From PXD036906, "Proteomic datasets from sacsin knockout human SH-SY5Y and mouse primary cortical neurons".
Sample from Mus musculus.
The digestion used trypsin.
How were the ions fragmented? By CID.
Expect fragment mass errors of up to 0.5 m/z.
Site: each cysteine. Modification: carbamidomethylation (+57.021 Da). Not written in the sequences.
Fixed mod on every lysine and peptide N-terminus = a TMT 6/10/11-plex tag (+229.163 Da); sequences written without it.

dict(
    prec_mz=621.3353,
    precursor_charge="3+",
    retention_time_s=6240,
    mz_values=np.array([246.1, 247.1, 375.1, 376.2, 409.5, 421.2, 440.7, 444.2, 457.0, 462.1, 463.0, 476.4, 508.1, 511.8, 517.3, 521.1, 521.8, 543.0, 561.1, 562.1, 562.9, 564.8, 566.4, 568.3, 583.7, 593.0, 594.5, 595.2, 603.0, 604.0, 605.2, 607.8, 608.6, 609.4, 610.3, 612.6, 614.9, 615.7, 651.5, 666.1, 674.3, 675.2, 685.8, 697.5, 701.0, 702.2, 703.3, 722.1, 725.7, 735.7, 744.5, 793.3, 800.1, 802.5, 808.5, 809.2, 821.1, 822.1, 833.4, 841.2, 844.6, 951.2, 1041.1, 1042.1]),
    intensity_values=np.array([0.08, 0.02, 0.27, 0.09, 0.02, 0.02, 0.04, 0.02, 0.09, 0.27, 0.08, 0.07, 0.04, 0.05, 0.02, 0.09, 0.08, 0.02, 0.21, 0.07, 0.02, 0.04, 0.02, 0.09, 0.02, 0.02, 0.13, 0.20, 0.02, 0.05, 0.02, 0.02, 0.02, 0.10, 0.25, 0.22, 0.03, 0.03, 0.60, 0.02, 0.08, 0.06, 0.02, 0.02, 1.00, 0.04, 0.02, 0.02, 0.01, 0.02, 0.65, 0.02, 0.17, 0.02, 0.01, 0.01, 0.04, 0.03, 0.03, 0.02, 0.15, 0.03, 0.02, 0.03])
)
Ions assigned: 246.1 [y2+ +AR], 375.1 [y3+ +E], 462.1 [y4+ +S], 561.1 [y5+ +V], 674.3 [y6+ +L], 568.3 [y10++], 521.1 [b7++], 595.2 [b8++ +F], 651.5 [b9++ +L], 701.0 [b10++ +V], 744.5 [b11++ +S], 844.6 [b13++ +EA], 444.2 [y4-H2O+], 376.2 [y3+ isotope], 463.0 [y4+ isotope], 562.1 [y5+ isotope]
Best match: TSFYLAEFLVSEAR (confidence 90%)
PTMs: only the fixed ones; Molecular formula: C84[13C]4H133N18[15N]O25; Share of listed intensity explained: 65%; Bonds covered: 8 of 13; Organism: Mus musculus; Measured neutral mass: 1860.984 Da